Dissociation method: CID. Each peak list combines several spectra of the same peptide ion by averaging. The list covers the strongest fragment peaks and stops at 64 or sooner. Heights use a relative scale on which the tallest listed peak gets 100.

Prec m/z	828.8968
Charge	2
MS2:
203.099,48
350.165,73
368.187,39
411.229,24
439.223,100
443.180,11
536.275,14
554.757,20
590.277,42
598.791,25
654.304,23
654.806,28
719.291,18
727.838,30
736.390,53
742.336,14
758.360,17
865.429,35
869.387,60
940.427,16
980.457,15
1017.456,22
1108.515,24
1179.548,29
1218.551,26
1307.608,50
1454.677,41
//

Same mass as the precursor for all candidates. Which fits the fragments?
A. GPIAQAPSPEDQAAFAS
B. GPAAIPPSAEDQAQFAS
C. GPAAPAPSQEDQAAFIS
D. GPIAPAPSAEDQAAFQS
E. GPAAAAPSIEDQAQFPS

E, namely GPAAAAPSIEDQAQFPS.

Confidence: 99%
Peaks accounted for: 203.099 y2; 350.165 y3; 368.187 b5; 411.229 a6; 439.223 b6; 443.180 int(DQAQ); 536.275 b7; 736.390 b9; 865.429 b10; 980.457 b11; 1108.515 b12; 1179.548 b13; 1218.551 y11; 1307.608 b14; 1454.677 b15